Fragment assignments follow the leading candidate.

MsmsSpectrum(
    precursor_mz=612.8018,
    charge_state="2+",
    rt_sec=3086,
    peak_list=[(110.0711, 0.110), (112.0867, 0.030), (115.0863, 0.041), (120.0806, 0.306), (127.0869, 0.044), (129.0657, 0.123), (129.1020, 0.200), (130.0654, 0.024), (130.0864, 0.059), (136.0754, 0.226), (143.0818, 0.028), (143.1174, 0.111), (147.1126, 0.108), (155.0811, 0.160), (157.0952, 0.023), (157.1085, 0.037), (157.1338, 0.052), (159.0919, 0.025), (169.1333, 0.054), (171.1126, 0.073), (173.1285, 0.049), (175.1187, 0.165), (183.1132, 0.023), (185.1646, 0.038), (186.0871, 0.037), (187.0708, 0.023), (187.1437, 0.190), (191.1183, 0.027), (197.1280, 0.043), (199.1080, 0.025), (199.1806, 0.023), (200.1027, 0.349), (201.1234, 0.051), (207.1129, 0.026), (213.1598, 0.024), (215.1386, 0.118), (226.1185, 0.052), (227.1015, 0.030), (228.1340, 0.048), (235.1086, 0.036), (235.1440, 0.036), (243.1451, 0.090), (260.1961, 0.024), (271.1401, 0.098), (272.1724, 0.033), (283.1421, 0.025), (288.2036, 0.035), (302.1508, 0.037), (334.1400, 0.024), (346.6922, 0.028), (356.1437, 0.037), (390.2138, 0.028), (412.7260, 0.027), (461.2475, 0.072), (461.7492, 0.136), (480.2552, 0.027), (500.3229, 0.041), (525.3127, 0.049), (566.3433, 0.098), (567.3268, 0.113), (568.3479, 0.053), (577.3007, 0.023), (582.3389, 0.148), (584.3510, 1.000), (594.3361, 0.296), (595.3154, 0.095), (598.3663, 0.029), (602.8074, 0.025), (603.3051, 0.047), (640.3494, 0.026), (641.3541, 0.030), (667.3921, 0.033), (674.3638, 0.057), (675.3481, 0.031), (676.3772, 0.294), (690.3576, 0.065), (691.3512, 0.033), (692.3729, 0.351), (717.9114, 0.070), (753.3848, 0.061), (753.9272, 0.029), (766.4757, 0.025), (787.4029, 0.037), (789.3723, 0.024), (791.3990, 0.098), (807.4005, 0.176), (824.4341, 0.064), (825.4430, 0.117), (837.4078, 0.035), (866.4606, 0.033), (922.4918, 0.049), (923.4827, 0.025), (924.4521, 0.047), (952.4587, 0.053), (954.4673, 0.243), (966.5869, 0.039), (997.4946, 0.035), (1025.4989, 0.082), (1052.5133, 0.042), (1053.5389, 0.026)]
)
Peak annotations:
175.1187  y1+ +R
480.2552  y4+ +SFA
692.3729  y6+ +P(ox)V
346.6922  y6++
807.4005  y7+ +D
954.4673  y8+ +F
1025.4989  y9+ +A
129.0657  b2+ +AG
200.1027  b3+ +A
271.1401  b4+ +A
157.1085  y1-H2O+
674.3638  y6-H2O+
675.3481  y6-NH3+
243.1451  a4+
334.1400  internal AFD
112.0867  imm R-NH3
120.0806  imm F
Call: AGAAFDP(ox)VSFAR
Chance of being right: 0.60
Other possibilities: none of these, probability 0.40
Measured neutral mass: 1223.589 Da

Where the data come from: The study's record names Homo sapiens and Mus musculus. Conditions of this sample: strain: C57BL/6; material: cerebellum; genotype: wild type; extract: whole tissue lysate (8 M urea); method: Orbitrap Exploris 480. Digestion of the proteins employed trypsin. The method of fragmentation was HCD.